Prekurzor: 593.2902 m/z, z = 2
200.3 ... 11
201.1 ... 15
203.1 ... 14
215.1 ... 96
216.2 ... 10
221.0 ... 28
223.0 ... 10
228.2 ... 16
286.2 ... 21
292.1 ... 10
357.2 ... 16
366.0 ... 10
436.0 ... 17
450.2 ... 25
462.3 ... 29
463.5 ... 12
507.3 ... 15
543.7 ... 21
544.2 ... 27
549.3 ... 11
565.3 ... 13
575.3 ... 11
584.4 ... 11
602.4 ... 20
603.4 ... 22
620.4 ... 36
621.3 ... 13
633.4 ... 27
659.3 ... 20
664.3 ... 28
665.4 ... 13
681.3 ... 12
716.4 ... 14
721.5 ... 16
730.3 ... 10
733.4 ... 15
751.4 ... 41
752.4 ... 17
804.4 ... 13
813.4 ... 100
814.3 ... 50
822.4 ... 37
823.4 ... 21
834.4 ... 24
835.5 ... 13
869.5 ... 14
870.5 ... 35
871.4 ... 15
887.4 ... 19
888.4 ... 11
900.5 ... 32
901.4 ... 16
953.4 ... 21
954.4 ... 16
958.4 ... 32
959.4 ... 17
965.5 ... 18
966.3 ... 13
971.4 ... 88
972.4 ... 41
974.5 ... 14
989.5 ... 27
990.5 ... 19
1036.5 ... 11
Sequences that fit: {"TIASPGHGIMAM": "secure, 99%"}
Molecular formula: C50H84N14O15S2
Theoretical neutral mass: 1184.5682 Da
Share of listed intensity explained: 47%
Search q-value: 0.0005
Measured neutral mass: 1184.566 Da
Order taken from the database: T1-I2, G8-I9
Peak annotations:
200.3 ... 11 (n/a)
201.1 ... 15 (n/a)
203.1 ... 14 (y_2-H2O)
215.1 ... 96 (b_2)
216.2 ... 10 (n/a)
221.0 ... 28 (y_2)
223.0 ... 10 (n/a)
228.2 ... 16 (n/a)
286.2 ... 21 (b_3)
292.1 ... 10 (n/a)
357.2 ... 16 (n/a)
366.0 ... 10 (n/a)
436.0 ... 17 (n/a)
450.2 ... 25 (n/a)
462.3 ... 29 (n/a)
463.5 ... 12 (n/a)
507.3 ... 15 (n/a)
543.7 ... 21 (n/a)
544.2 ... 27 (n/a)
549.3 ... 11 (n/a)
565.3 ... 13 (n/a)
575.3 ... 11 (n/a)
584.4 ... 11 (parent-H2O++)
602.4 ... 20 (n/a)
603.4 ... 22 (n/a)
620.4 ... 36 (n/a)
621.3 ... 13 (n/a)
633.4 ... 27 (n/a)
659.3 ... 20 (y_6)
664.3 ... 28 (b_7)
665.4 ... 13 (b_7 M+1)
681.3 ... 12 (n/a)
716.4 ... 14 (y_7)
721.5 ... 16 (n/a)
730.3 ... 10 (n/a)
733.4 ... 15 (n/a)
751.4 ... 41 (n/a)
752.4 ... 17 (n/a)
804.4 ... 13 (n/a)
813.4 ... 100 (y_8)
814.3 ... 50 (y_8 M+1)
822.4 ... 37 (n/a)
823.4 ... 21 (n/a)
834.4 ... 24 (b_9)
835.5 ... 13 (b_9 M+1)
869.5 ... 14 (n/a)
870.5 ... 35 (n/a)
871.4 ... 15 (n/a)
887.4 ... 19 (n/a)
888.4 ... 11 (n/a)
900.5 ... 32 (y_9)
901.4 ... 16 (y_9 M+1)
953.4 ... 21 (y_10-H2O)
954.4 ... 16 (y_10-H2O M+1)
958.4 ... 32 (n/a)
959.4 ... 17 (n/a)
965.5 ... 18 (b_10)
966.3 ... 13 (b_10 M+1)
971.4 ... 88 (y_10)
972.4 ... 41 (y_10 M+1)
974.5 ... 14 (n/a)
989.5 ... 27 (n/a)
990.5 ... 19 (n/a)
1036.5 ... 11 (b_11)

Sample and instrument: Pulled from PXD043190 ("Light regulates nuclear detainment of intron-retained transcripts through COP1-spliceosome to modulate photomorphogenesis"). Sample organism: Arabidopsis thaliana. Sample conditions: genotype: DCS6 overexpression (YFP tag); treatment: immunoprecipitation bait DCS6 (YFP tag). The proteins had been digested by trypsin. The peptide ions were fragmented by HCD; the mass spectrometer was Orbitrap Fusion. Fragments were measured at unit resolution, so match them within 0.5 m/z.